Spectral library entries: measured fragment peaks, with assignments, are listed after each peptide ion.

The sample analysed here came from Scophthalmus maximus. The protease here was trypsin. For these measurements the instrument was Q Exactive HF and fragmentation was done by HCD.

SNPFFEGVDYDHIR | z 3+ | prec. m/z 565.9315
110.071[18] [imm H]
115.050[16]
120.081[83] [imm F]
127.086[25]
136.076[38] [imm Y]
157.061[24]
173.128[15]
175.090[31]
175.119[22] [y1]
183.077[27]
185.056[22] [b2-NH3]
200.103[100]
201.124[27]
202.082[43] [b2]
217.134[60]
230.077[39]
245.128[41]
303.145[17]
318.111[23]
425.262[22] [y3]
498.905[34] [y12³⁺]
540.289[15] [y4]
552.258[19] [y9²⁺]
625.796[30] [y10²⁺]
656.349[16]
699.331[16] [y11²⁺]
699.838[18] [y11²⁺ isotope]
700.389[49]
703.354[22] [y5]
748.356[19]
769.483[95]
788.333[19]
803.417[15]
818.379[40] [y6]
902.504[16]
928.501[32]
932.543[58]
974.463[41] [y8]
1103.505[30] [y9]
1250.579[26] [y10]
Estimated confidence: 0.99

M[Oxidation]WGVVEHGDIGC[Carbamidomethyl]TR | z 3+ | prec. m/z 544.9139
110.071[39] [imm H]
120.080[17]
129.102[42]
130.065[23]
136.075[17]
147.113[24]
175.119[25] [y1]
212.103[46]
242.127[17]
244.092[43]
306.126[48] [a2]
333.192[70]
398.182[31]
447.235[21]
458.208[55] [y8²⁺]
458.703[17]
493.218[30] [y4]
507.924[18]
523.581[60] [precursor-CH4SO³⁺]
524.243[20]
526.270[19]
527.262[22]
572.261[35] [y10²⁺]
606.299[29] [y5]
621.790[17]
648.311[33]
650.308[100] [y12²⁺]
651.303[18]
680.345[24]
743.350[23] [y13²⁺]
743.840[18]
747.381[45]
748.346[22]
778.352[67] [y7]
779.345[19]
846.450[35]
915.410[33] [y8]
961.466[17]
1007.452[25]
1044.434[17]
Estimated confidence: 0.99

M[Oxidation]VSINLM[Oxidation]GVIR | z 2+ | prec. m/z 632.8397
110.071[8]
120.081[8]
129.102[6]
136.076[8]
147.113[5]
155.118[21]
173.128[5]
175.119[14] [y1]
182.081[6]
183.113[6] [b2-CH4SO]
187.144[36]
215.139[10]
219.116[100] [a2]
223.155[7]
247.111[38] [b2]
251.150[10]
288.203[8] [y2]
316.132[13] [b3-H2O]
334.143[19] [b3]
429.216[5] [b4-H2O]
444.294[11] [y4]
527.332[5] [y5-CH4SO]
564.318[9]
591.328[14] [y5]
600.842[11] [precursor-CH4SO²⁺]
640.422[5]
704.413[13] [y6]
705.403[9]
754.458[17] [y7-CH4SO]
818.455[42] [y7]
867.545[10] [y8-CH4SO]
901.478[7]
921.512[5]
931.541[23] [y8]
954.574[39] [y9-CH4SO]
1014.575[11]
1018.572[75] [y9]
1049.573[6]
1127.634[9]
1214.599[6]
Estimated confidence: 0.99

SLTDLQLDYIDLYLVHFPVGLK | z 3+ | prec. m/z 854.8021
120.081[11] [imm F]
129.102[8] [y1-H2O]
136.076[25] [imm Y]
147.113[12] [y1]
173.128[100] [a2]
201.123[58] [b2]
217.082[14] [internal-TD]
242.150[16] [internal-LQ]
302.171[11] [b3]
317.219[9] [y3]
330.166[10] [internal-LTD]
357.177[11] [internal-DLQ]
392.182[11] [internal-LDY]
399.185[14] [b4-H2O]
417.198[18] [b4]
458.225[9] [internal-TDLQ]
512.272[10] [b5-H2O]
513.342[28] [y5]
530.283[9] [b5]
620.296[8]
660.411[21] [y6]
757.446[8] [y13²⁺]
797.468[31] [y7]
838.973[11] [y14²⁺]
896.512[38]
896.989[23]
953.031[34] [y16²⁺]
1008.552[22] [y17-NH3²⁺]
1009.609[27]
1010.626[12]
1017.063[18] [y17²⁺]
1073.611[9] [y18²⁺]
1131.129[8]
1172.684[25] [y10]
1181.641[14] [y20²⁺]
1285.768[11] [y11]
1400.798[25] [y12]
1513.883[10] [y13]
1514.882[10] [y13 isotope]
1791.975[8] [y15]
Estimated confidence: 0.99

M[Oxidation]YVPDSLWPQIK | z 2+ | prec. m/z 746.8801
120.081[39]
129.102[8] [y1-H2O]
136.076[10] [imm Y]
147.113[10] [y1]
184.108[9]
199.181[6]
212.103[11]
232.112[7]
235.108[7]
237.123[54]
247.108[6] [b2-CH4SO]
260.106[9]
265.118[26]
283.111[22] [a2]
311.105[47] [b2]
346.177[19] [b3-CH4SO]
407.230[17]
410.174[70] [b3]
413.202[8] [internal-PDSL]
478.266[9]
481.206[7]
485.308[47] [y4]
658.377[22]
671.386[7] [y5]
769.413[7]
845.417[9]
846.471[47]
857.472[11]
871.508[8] [y7]
876.447[6]
993.544[8]
1004.548[6]
1047.508[6]
1054.547[8]
1080.572[15]
1083.583[100] [y9]
1086.589[9]
1091.574[10]
1182.661[8] [y10]
1227.638[17]
Estimated confidence: 0.95